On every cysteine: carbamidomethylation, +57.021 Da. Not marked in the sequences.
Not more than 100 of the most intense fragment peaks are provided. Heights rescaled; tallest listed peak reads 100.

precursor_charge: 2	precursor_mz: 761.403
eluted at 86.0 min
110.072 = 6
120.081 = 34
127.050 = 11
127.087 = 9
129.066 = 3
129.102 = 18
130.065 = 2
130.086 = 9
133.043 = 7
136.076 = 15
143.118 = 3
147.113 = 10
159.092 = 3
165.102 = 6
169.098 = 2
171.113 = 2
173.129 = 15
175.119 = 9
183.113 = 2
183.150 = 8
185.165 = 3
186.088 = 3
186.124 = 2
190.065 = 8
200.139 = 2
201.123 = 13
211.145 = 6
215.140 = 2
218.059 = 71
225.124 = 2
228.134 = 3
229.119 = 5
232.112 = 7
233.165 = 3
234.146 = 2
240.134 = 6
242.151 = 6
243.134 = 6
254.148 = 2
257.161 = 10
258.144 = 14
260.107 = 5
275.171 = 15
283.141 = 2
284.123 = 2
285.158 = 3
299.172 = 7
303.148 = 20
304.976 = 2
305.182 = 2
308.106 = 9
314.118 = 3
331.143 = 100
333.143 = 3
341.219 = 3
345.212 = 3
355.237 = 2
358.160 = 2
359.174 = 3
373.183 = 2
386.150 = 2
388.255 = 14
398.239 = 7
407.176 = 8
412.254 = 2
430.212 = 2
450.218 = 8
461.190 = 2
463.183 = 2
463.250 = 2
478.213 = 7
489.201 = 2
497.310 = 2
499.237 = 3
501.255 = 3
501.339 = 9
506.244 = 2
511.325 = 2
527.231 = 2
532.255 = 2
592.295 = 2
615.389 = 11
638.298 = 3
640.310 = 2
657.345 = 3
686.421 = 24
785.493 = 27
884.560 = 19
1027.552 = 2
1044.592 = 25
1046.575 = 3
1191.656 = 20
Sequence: CGLFCVVANLLQK (confidence 99%)
PTMs: only the fixed ones
Theoretical neutral mass: 1520.7843 Da
Share of listed intensity explained: 74%
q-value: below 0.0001
Neutral mass: 1520.791 Da
Stretches of unproven order: C1-G2
What each peak is:
147.113  y1 +K
275.171  y2 +Q
388.255  y3 +L
501.339  y4 +L
615.389  y5 +N
686.421  y6 +A
785.493  y7 +V
884.560  y8 +V
1044.592  y9 +C
1191.656  y10 +F
218.059  b2 +CG
331.143  b3 +L
478.213  b4 +F
129.102  y1-H2O
130.086  y1-NH3
257.161  y2-H2O
258.144  y2-NH3
1027.552  y9-NH3
133.043  a1
190.065  a2
303.148  a3
450.218  a4
143.118  int. GL-CO
171.113  int. GL
186.088  int. AN
200.139  int. NL-CO
228.134  int. NL
232.112  int. CV-CO
242.151  int. LQ
260.107  int. CV
285.158  int. VAN
299.172  int. ANL
308.106  int. FC
341.219  int. NLL
355.237  int. LLQ
359.174  int. CVV
398.239  int. VANL
407.176  int. FCV
412.254  int. ANLL
430.212  int. CVVA
506.244  int. FCVV
120.081  imm F

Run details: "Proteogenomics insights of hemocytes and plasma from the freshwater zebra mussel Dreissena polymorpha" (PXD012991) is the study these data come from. Taxon: Dreissena polymorpha. Digest: trypsin. The peptides were measured on Q Exactive.